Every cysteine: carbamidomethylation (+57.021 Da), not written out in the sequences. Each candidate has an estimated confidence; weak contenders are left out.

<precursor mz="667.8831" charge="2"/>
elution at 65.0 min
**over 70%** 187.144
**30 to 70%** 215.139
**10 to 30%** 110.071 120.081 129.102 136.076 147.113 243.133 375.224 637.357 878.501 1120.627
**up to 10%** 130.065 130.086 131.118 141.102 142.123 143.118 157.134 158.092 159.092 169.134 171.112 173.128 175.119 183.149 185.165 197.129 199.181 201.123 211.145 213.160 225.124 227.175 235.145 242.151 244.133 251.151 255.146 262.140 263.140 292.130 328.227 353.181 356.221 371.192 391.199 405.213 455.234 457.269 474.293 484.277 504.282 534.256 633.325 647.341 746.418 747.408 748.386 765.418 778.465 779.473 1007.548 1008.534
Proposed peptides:
#1 TILELQYVLDK | 99%
Formula: C62H103N13O19
Calculated mass: 1333.7493 Da
Precursor error: +1.7 ppm
Cleavages seen: 9 of 10
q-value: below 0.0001
Source protein: Cell cycle associated protein 1 (CAPRIN1, A0A5F9CSW3)
Residues: 183-193
Residues whose order the peaks leave open: T1-I2
Interpreted peaks: 129.102 is y1-H2O | 130.086 is y1-NH3 | 136.076 is imm Y | 147.113 is y1 | 185.165 is internal VL-CO | 187.144 is a2 | 197.129 is b2-H2O | 199.181 is internal IL-CO | 213.160 is internal VL | 215.139 is b2 | 225.124 is internal LE-H2O | 227.175 is internal IL | 235.145 is internal YV-CO | 242.151 is internal LQ | 243.133 is internal LE | 244.133 is y2-H2O | 262.140 is y2 | 263.140 is internal YV | 292.130 is internal QY | 328.227 is b3 | 353.181 is internal ELQ-H2O | 356.221 is internal ILE | 371.192 is internal ELQ | 375.224 is y3 | 391.199 is internal QYV | 405.213 is internal LQY | 457.269 is b4 | 474.293 is y4 | 484.277 is internal LELQ | 504.282 is y8++ | 534.256 is internal ELQY | 637.357 is y5 | 747.408 is y6-H2O | 748.386 is y6-NH3 | 765.418 is y6 | 878.501 is y7 | 1007.548 is y8 | 1120.627 is y9

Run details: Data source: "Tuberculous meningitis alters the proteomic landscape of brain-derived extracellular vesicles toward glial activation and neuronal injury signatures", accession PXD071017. In terms of species, the sample is from Oryctolagus cuniculus. Sample details: material: brain-derived extracellular vesicles. The sample was digested using trypsin. Run on Orbitrap Exploris 240.